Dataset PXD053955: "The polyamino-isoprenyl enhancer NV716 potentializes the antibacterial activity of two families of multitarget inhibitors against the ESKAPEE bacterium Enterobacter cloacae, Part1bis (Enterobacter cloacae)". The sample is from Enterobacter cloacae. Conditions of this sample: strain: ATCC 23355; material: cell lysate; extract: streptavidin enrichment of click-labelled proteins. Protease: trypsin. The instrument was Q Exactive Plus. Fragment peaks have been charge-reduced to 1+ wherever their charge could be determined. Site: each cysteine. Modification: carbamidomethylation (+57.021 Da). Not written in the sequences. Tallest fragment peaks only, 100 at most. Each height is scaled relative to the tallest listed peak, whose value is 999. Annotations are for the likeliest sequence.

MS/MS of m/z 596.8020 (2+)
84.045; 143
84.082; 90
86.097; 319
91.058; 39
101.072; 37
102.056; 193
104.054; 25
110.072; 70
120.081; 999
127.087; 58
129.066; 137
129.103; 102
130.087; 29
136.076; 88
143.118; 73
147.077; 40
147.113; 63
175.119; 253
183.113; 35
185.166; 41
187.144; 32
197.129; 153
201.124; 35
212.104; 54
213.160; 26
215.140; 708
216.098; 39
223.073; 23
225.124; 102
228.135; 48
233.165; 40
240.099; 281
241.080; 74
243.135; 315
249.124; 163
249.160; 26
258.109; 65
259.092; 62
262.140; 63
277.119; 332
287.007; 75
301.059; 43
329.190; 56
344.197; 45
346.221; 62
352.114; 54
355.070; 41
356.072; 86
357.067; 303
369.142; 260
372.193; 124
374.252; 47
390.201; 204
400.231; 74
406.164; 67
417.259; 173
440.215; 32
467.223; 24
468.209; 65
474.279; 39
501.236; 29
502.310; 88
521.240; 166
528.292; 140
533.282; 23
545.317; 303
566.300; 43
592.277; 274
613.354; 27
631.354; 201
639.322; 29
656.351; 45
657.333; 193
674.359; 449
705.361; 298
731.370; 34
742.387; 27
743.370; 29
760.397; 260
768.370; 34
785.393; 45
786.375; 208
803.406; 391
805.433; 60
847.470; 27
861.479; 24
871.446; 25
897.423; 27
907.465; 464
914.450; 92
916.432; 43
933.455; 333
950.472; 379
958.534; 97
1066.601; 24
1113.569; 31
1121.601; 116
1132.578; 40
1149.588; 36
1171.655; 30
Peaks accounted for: 120.081: immonium F, 215.140: a2, 674.359: y5, 803.406: y6, 950.472: y7, 277.119: int. FE, 86.097: immonium L/I, 243.135: b2, 545.317: y4, 240.099: int. EQ-18, 175.119: y1, 786.375: y6-17, 390.201: b3, 657.333: y5-17, 102.056: a1, 417.259: y3, 249.124: int. FE-28, 84.045: immonium E-18, 528.292: y4-17, 372.193: b3-18, 225.124: b2-18, 400.231: y3-17, 406.164: int. FEE, 258.109: int. EQ, 346.221: y2, 259.092: int. EE, 785.393: y6-18, 656.351: y5-18, 101.072: immonium Q, 501.236: b4-18, 467.223: y7-17^2
ID: ELFEEQAK[+43.0058]R
Probability: 90%
Monoisotopic mass: 1191.5884 Da | Matched intensity: 55% | Backbone bonds with an ion: 7 of 8 | Protein match: Trigger factor (tig, A0AB37VSJ5) | Protein positions: 335-343 | Observed mass: 1191.589 Da | Order not fixed by the main ion series: E1-L2